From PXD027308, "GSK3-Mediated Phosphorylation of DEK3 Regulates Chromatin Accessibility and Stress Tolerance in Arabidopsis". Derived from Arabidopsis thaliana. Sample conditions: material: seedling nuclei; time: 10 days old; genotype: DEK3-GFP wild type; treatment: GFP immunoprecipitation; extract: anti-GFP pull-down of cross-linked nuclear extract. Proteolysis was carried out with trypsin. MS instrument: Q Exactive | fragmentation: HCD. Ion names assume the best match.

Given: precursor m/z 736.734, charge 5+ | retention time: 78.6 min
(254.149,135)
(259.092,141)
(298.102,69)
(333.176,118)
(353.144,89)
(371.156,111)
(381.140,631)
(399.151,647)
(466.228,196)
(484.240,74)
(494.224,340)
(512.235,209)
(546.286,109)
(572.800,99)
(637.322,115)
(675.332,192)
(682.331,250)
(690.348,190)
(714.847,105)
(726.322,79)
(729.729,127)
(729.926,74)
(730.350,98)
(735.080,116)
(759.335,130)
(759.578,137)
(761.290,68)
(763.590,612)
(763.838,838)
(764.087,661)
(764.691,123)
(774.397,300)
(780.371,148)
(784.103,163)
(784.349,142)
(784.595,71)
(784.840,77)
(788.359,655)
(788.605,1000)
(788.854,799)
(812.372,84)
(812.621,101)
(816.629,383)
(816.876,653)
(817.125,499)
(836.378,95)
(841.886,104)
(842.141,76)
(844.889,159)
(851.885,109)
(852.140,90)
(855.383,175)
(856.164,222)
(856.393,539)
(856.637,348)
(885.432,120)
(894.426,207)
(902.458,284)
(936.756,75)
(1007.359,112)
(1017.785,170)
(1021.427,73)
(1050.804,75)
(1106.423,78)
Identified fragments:
333.176: y3 +EGK
546.286: y5 +NV
675.332: y6 +E
774.397: y7 +V
902.458: y8 +Q
572.800: y10^2+ +NK
637.322: y11^2+ +E
780.371: y14^2+ +NGD
844.889: y15^2+ +E
894.426: y16^2+ +V
682.331: y18^3+ +EK
836.378: y22^3+
855.383: y23^3+ +G
1017.785: y27^3+
1050.804: y28^3+ +V
259.092: b2 +EE
885.432: y8-NH3
298.102: b3-H2O
399.151: b4-H2O
512.235: b5-H2O
726.322: b7-H2O
Suggested sequence: EEGTLVDEDKGTDMDEKVENGDENKQVENVEGK
Assignment confidence: high, 99%
Monoisotopic mass: 3678.6327 Da; Explained intensity: 25%; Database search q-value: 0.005; Observed mass: 3678.634 Da; Stretches of unproven order: G3-L5, D7-K10, T12-D15, E16-K17, N20-D22, N24-K25, N29-V30, E31-K33